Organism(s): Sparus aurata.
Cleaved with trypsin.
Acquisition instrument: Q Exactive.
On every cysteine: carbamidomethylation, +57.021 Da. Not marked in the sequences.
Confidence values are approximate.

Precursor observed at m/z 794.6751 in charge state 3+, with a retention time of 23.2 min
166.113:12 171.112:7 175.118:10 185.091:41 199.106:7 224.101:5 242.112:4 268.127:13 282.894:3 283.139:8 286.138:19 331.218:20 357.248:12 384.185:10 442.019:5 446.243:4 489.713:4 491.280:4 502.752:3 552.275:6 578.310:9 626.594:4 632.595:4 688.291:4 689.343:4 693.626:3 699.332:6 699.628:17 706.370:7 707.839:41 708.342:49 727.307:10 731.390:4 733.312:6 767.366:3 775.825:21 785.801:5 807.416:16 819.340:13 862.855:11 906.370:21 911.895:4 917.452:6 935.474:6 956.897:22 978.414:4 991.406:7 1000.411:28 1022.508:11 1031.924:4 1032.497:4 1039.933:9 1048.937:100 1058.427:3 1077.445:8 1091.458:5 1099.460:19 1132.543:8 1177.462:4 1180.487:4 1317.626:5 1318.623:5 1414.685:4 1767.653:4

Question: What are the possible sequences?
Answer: SPTPSTSSSPCVSESGSGEDDRR
Posterior probability: 0.99

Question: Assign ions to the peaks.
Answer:
175.118,y1
331.218,y2
166.113,y2++
446.243,y3
978.414,y9
489.713,y9++
775.825,y14++
819.340,y15++
862.855,y16++
906.370,y17++
956.897,y18++
1000.411,y19++
1048.937,y20++
699.628,y20+++
1099.460,y21++
733.312,y21+++
185.091,b2
286.138,b3
1177.462,y11-NH3
991.406,y19-H2O++
1039.933,y20-H2O++
268.127,b3-H2O
171.112,int PT-CO
199.106,int PT
Looks chimeric with: TAPGQTNGESTGEPIK (2+), giving y3 357.248, y7 731.390, y9 917.452, y11 1132.543, y13 1317.626